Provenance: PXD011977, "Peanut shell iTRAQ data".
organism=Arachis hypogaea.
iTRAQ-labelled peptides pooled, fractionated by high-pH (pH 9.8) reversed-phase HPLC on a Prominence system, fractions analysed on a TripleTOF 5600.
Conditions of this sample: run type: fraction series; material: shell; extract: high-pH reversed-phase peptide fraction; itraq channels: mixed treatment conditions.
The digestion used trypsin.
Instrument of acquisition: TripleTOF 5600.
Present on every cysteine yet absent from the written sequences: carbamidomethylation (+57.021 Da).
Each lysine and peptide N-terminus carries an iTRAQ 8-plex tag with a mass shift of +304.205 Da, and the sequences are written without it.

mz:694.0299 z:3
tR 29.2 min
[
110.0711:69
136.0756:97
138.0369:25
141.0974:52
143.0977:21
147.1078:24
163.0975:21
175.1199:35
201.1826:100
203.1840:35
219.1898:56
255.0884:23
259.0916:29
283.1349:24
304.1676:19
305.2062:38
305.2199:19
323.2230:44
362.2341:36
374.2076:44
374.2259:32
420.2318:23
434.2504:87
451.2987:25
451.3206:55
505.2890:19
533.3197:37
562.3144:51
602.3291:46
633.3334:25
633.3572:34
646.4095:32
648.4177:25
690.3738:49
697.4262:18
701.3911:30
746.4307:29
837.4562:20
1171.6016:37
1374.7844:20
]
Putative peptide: EQALYFDAHVLDAQR
Chance of being right: 99%
Close rivals: none found
Modifications: only the fixed ones; Calculated mass: 2079.0692 Da; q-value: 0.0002; Neutral mass: 2079.068 Da; Stretches of unproven order: Y5-D7, A8-H9, L11-D12, A13-Q14
Peak identities: immonium H 110.0711; immonium Y 136.0756; y1 175.1199; y3 374.2076; b1 434.2504; b2 562.3144; y5 602.3291; b3 633.3572; y6 701.3911; b4 746.4307; b7 1171.6016